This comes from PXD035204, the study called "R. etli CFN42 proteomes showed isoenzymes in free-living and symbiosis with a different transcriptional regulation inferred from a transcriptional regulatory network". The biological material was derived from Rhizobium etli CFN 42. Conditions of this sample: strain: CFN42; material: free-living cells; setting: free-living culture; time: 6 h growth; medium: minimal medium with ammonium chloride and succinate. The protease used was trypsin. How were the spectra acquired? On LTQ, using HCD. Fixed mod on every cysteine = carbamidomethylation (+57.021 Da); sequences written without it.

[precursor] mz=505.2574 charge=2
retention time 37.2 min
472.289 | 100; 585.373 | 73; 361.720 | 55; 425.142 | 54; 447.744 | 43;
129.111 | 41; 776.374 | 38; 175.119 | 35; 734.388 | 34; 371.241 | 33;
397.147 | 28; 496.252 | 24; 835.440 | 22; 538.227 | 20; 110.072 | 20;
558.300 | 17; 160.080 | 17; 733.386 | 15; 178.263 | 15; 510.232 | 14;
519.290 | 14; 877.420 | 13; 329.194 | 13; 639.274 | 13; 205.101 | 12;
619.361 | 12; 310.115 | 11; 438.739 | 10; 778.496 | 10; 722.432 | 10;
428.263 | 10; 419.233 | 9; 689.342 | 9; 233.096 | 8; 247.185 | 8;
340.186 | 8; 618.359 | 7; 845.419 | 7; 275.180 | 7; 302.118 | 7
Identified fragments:
y1 +R: 175.119
y3 +PV: 371.241
y4 +T: 472.289
y5 +I: 585.373
y6 +H: 722.432
y6++: 361.720
y7++ +D: 419.233
y8++ +G: 447.744
b4: 425.142
b5 +I: 538.227
b6 +T: 639.274
y8-H2O++: 438.739
a4: 397.147
a5: 510.232
precursor-H2O++: 496.252
internal-GDH: 310.115
imm. H: 110.072
Candidate sequences:
  DGDHITPVR (near certain, 99%)
Mods: none | Calculated monoisotopic mass: 1008.4989 Da | Precursor error: +1.4 ppm | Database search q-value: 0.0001 | Protein match: HlyD family secretion protein (RHE_CH03298, Q2K524) | Position in protein: 381-389 | Taxon: Rhizobium etli | Observed mass: 1008.500 Da